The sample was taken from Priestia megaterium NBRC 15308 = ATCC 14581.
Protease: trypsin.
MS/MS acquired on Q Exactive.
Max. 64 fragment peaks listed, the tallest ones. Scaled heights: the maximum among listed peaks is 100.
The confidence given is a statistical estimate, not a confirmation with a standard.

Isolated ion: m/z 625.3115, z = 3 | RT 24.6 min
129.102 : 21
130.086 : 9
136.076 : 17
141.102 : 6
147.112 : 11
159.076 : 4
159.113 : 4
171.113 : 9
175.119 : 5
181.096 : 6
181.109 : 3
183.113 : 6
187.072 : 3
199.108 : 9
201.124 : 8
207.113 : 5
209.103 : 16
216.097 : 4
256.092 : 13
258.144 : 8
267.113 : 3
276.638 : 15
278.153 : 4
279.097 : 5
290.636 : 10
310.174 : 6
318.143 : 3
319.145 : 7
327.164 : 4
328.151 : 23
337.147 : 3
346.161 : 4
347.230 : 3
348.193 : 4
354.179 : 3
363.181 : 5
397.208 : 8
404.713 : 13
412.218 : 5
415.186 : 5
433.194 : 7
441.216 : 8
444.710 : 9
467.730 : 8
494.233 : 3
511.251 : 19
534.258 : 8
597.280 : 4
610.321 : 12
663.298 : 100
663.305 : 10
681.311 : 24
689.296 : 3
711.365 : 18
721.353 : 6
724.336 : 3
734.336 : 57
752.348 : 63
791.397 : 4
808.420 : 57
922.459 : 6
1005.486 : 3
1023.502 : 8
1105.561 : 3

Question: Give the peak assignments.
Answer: {"147.112": "y1", "310.174": "y2", "397.208": "y3", "199.108": "y3++", "511.251": "y4", "610.321": "y5", "711.365": "y6", "808.420": "y7", "404.713": "y7++", "922.459": "y8", "1023.502": "y9", "209.103": "b2", "346.161": "b3", "433.194": "b4", "290.636": "b5++", "681.311": "b6", "752.348": "b7", "129.102": "y1-H2O", "130.086": "y1-NH3", "791.397": "y7-NH3", "1005.486": "y9-H2O", "1105.561": "y10-NH3", "328.151": "b3-H2O", "415.186": "b4-H2O", "663.298": "b6-H2O", "734.336": "b7-H2O", "467.730": "b9-H2O++", "181.109": "a2", "171.113": "AV internal", "183.113": "VT-H2O internal", "201.124": "VT internal", "216.097": "TN internal", "412.218": "VTNP internal", "136.076": "immonium Y"}

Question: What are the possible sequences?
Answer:
1) HAHSFTAVTNPTVNSYK: 0.99

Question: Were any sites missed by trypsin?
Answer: No, none.